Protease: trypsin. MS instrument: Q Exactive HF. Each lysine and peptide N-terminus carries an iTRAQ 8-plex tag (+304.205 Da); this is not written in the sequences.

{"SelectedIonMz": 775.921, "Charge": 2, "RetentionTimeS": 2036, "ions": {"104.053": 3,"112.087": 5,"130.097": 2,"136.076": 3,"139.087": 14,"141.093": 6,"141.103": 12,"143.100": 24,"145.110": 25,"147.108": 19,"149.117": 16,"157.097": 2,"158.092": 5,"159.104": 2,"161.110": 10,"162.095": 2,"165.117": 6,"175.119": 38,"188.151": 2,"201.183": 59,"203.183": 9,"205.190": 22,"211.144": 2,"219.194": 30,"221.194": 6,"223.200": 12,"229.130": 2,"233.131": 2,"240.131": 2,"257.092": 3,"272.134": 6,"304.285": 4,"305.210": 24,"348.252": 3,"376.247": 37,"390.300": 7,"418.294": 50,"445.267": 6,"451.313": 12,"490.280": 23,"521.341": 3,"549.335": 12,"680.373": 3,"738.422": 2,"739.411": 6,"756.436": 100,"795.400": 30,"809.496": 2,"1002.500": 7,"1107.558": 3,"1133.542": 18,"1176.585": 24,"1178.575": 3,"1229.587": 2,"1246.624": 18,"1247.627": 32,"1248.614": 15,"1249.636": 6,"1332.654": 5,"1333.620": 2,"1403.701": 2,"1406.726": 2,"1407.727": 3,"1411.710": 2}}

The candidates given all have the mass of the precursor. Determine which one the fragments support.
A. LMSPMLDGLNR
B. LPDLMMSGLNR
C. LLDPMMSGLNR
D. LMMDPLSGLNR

Option: D; peptide: LMMDPLSGLNR. How many b and y ions match? 5 for A, 3 for B, 3 for C and 8 for D.

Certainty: very high
Matched peaks: 104.053 = imm(M), 112.087 = imm(R-NH3), 158.092 = y1-NH3+, 175.119 = y1+, 272.134 = y2-NH3+, 305.210 = intact tag, 390.300 = a1+, 418.294 = b1+, 521.341 = a2+, 549.335 = b2+, 680.373 = b3+, 738.422 = y7-H2O+, 739.411 = y7-NH3+, 756.436 = y7+, 795.400 = b4+, 1002.500 = y9+, 1133.542 = y10+